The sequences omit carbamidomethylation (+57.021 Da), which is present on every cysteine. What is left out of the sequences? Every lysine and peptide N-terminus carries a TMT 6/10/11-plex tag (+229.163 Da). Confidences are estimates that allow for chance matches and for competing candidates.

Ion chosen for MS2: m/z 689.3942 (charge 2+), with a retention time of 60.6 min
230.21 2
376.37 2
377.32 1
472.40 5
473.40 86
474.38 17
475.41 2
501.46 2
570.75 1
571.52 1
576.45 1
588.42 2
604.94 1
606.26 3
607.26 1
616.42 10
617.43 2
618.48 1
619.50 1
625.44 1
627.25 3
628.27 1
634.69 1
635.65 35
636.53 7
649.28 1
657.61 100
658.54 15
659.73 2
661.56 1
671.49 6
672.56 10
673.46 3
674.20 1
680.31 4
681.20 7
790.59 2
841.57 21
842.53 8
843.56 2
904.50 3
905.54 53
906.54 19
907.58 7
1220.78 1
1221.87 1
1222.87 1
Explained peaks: y2 473.40 | y2 13C 474.38 | y7++ 501.46 | p-H2O++ 680.31 | b6 905.54 | b6 13C 906.54
Top candidate: M(+15.99)NSLVDPK
Match confidence: high, 99%
Chemical formula: C54[13C]8H106N12[15N]2O18S | Theoretical neutral mass: 1376.7739 Da | Precursor error: -0.1 ppm | Share of listed intensity explained: 40% | Cleavages seen: 2 of 7 | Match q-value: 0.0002 | Measured neutral mass: 1376.774 Da | Residues whose order the peaks leave open: N2-D6, P7-K8

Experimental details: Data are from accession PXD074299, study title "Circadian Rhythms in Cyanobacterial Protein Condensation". organism=Synechococcus elongatus PCC 7942 = FACHB-805. Sample details: strain: PCC 7942; time: dusk; extract: insoluble pellet fraction. Digestion was done with trypsin. The instrument in this experiment was Orbitrap Fusion Lumos; ions were fragmented by CID. Low-resolution MS/MS; allow 0.5 m/z on fragment masses.